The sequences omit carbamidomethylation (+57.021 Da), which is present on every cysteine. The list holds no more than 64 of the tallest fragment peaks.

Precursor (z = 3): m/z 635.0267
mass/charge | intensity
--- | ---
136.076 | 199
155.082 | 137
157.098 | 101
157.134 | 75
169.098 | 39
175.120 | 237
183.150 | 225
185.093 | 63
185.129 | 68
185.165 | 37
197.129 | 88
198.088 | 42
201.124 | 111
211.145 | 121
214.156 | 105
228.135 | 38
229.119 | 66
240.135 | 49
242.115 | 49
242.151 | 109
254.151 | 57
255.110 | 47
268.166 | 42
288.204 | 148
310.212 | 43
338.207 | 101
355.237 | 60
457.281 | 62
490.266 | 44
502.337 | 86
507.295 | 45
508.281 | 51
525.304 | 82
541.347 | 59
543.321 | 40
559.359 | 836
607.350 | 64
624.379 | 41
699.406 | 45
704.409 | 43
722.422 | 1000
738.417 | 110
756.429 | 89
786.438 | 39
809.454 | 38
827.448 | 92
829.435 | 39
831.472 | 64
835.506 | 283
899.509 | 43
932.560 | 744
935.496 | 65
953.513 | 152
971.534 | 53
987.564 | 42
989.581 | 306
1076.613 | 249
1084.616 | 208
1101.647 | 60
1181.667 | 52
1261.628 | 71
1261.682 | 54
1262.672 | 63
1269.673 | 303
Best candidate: QLISTVGGASGPLYGTLLR, probability 0.99
Modifications: none
Theoretical neutral mass: 1902.0575 Da
Precursor mass error: +0.4 ppm
Cleavages seen: 14 of 18
Protein: PTS-dependent dihydroxyacetone kinase, ADP-binding subunit DhaL (dhaL, A0ABY3ZG24)
Species: Streptomyces rimosus
Residues whose order the peaks leave open: Q1-L2, S4-T5, V6-G7, T16-L17
Fragment annotation:
y1 +R 175.120
y2 +L 288.204
y4 +TL 502.337
y5 +G 559.359
y6 +Y 722.422
y7 +L 835.506
y8 +P 932.560
y9 +G 989.581
y10 +S 1076.613
y17++ 831.472
b2 +QL 242.151
b3 +I 355.237
b5 +ST 543.321
b7 +VG 699.406
b8 +G 756.429
b13 1181.667
y5-H2O 541.347
y6-H2O 704.409
b3-NH3 338.207
b5-H2O 525.304
b6-H2O 624.379
b8-H2O 738.417
b9-H2O 809.454
b11-H2O 953.513
a2 214.156
GP internal 155.082
VG internal 157.098
PL-CO internal 183.150
IS internal 201.124
PL internal 211.145
SGP internal 242.115
GPL internal 268.166
Imm-Y 136.076

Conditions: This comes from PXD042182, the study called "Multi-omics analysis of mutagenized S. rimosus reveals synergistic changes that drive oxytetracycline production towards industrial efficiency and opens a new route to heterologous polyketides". This sample is of Streptomyces rimosus subsp. rimosus origin. Multi-omics comparison of wild-type Streptomyces rimosus with a classical-mutagenesis oxytetracycline hyperproducer, and a derivative in which the oxytetracycline cluster was deleted, grown in mannitol minimal medium. Label-free proteomes were taken during the oxytetracycline production phase (24 h) in biological triplicates. The runs here are MaxQuant peak-list partitions that each contain spectra from all samples. Sample details: material: cells. Protease for the digest: trypsin. Data were collected on Q Exactive HF. Peaks come from MaxQuant's processed lists, in which most multiply charged fragments are given as 1+.